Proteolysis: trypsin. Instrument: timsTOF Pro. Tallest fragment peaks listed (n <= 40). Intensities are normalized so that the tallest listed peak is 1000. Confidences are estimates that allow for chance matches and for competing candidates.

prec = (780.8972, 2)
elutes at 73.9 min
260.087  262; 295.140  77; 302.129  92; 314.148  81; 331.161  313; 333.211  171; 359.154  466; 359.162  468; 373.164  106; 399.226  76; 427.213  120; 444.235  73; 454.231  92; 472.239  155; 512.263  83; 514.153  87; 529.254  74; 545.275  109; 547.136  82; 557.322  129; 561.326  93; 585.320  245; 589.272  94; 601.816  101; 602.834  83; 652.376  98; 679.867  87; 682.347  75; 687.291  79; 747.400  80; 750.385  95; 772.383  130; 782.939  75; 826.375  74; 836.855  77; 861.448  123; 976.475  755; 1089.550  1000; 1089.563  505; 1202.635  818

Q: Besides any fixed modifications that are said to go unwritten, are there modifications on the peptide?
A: Yes, modified as follows: deamidation on N2.

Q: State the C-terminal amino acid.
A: Lysine, i.e. K.

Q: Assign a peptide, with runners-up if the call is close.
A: SN[+0.9840]GVILDNWDLSVK
Probability: 0.98

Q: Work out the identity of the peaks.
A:
260.087	b3
331.161	a4
333.211	y3
359.154	b4
454.231	b5-H2O
472.239	b5
545.275	y9++
561.326	y5
585.320	b6
601.816	y10++
679.867	y12++
682.347	b7-H2O
747.400	y6
772.383	p-NH3++
861.448	y7
976.475	y8
1089.563	y9
1202.635	y10